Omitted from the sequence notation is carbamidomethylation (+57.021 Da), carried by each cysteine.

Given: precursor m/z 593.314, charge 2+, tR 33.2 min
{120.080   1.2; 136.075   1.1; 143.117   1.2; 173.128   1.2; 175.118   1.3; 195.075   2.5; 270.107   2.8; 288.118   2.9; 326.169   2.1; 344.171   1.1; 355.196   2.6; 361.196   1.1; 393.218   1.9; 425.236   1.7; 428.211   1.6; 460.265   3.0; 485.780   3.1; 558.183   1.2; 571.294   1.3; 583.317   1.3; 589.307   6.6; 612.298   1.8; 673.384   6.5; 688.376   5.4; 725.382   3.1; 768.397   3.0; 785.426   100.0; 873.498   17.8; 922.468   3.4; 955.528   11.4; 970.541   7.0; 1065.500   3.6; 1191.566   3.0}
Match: ETGIPVEVWR
Estimated confidence: almost certain
Bonds covered: 8 of 9
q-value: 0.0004
Measured neutral mass: 1184.613 Da
Peak identities: 785.426 -> y6; 955.528 -> y8; 589.307 -> y4; 688.376 -> y5; 460.265 -> y3; 768.397 -> y6-17; 288.118 -> b3; 270.107 -> b3-18; 326.169 -> internal PVE; 393.218 -> y6^2+; 425.236 -> internal PVEV; 175.118 -> y1; 571.294 -> y4-18; 361.196 -> y2; 344.171 -> y2-17

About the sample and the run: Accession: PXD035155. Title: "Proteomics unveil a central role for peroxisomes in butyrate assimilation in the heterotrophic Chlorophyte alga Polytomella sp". Source species: Polytomella sp. SAG 198.80. Sample conditions: strain: SAG 198.80; material: cells; medium: HAP medium with acetate (1 gC/L); time: exponential growth phase. Digestion protease: trypsin. MS/MS acquired on Q Exactive HF.